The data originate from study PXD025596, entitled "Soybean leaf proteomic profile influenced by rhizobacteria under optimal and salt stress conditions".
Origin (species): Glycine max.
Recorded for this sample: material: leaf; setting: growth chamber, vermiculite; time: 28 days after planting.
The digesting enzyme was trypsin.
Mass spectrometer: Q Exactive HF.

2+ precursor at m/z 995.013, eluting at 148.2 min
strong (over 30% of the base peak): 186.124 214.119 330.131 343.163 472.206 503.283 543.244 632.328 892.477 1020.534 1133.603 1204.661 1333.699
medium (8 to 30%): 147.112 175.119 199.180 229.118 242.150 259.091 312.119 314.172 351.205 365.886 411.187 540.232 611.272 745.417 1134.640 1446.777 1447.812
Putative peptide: NVEEAIEALQFLENEIK
Probability correct: 99%
Other possibilities: none in contention
Molecular formula: C88H141N21O31; Matched intensity: 84%; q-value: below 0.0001; Observed mass: 1988.011 Da; Order taken from the database: N1-V2, N14-I16
Explained peaks: 186.124 -> a2 | 214.119 -> b2 | 503.283 -> y4 | 1333.699 -> y11 | 1204.661 -> y10 | 343.163 -> b3 | 472.206 -> b4 | 632.328 -> y5 | 892.477 -> y7 | 1133.603 -> y9 | 1020.534 -> y8 | 543.244 -> b5 | 330.131 -> int. EEA | 1446.777 -> y12 | 745.417 -> y6 | 314.172 -> int. EAI | 312.119 -> int. EEA-H2O | 259.091 -> int. EE | 147.112 -> y1 | 242.150 -> int. LQ | 229.118 -> int. VE